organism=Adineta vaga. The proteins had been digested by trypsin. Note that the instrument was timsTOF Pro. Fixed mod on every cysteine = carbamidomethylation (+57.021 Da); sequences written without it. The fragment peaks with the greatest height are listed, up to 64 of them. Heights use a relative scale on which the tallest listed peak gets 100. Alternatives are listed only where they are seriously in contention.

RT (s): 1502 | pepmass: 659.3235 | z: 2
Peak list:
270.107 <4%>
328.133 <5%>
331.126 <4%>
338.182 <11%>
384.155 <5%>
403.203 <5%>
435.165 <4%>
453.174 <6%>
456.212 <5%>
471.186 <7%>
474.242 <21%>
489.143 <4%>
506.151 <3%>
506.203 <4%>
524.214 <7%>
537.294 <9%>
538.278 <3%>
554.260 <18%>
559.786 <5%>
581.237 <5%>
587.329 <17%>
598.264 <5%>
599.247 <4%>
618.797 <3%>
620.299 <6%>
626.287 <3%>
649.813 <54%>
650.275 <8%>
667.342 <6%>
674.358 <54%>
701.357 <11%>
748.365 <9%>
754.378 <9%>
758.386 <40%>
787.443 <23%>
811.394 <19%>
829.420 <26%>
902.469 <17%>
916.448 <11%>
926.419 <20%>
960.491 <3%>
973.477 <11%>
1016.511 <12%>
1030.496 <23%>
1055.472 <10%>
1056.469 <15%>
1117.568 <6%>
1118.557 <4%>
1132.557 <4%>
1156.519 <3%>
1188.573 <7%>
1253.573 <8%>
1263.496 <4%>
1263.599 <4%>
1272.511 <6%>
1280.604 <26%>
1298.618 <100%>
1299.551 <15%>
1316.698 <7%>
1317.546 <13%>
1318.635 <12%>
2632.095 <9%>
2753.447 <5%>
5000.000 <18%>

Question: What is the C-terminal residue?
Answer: Arginine [R].

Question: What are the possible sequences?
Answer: AETNDLSIANNR (secure)

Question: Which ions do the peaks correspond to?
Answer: y3 at 403.20, y4 at 474.24, y5 at 587.33, y6 at 674.36, y7 at 787.44, y8 at 902.47, y9 at 1016.51, y10 at 1117.57
Likely interfering peptide: QGTGGSAGYSYLR, charge 2, m/z 658.82; its peaks: y5 at 701.36, y6 at 758.39, y7 at 829.42, y8 at 916.45, y9 at 973.48, y10 at 1030.50